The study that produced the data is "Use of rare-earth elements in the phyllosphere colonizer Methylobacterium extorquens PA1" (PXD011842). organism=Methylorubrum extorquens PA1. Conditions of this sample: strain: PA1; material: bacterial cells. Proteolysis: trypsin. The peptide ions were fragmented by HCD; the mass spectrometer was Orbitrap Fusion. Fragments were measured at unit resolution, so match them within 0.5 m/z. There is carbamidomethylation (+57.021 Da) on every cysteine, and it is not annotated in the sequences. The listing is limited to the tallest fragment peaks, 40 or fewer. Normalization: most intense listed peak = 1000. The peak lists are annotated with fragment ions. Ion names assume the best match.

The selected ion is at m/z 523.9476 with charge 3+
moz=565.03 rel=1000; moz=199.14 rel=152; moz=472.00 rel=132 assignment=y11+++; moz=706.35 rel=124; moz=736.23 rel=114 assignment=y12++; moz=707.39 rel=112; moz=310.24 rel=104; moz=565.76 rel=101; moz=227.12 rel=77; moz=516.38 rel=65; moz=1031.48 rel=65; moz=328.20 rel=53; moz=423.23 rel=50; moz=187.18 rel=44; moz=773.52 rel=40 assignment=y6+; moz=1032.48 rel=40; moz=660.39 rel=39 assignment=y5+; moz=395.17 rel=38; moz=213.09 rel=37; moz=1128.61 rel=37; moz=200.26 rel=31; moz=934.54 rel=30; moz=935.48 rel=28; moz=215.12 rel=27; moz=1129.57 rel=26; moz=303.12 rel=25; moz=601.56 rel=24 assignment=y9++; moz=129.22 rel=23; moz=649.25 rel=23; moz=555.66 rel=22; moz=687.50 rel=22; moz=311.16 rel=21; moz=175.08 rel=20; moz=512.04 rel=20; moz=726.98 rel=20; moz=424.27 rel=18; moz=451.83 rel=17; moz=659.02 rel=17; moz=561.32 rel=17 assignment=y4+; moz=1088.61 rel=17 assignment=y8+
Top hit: VGPDLWEIVEREK
Est. probability: 90%
Close rivals: none in contention
Chemical formula: C71H112N18O22 | Mass error: +0.7 ppm | Share of listed intensity explained: 13% | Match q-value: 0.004 | Precursor neutral mass: 1568.821 Da | Residues whose order the peaks leave open: P3-D4, W6-E7, E10-K13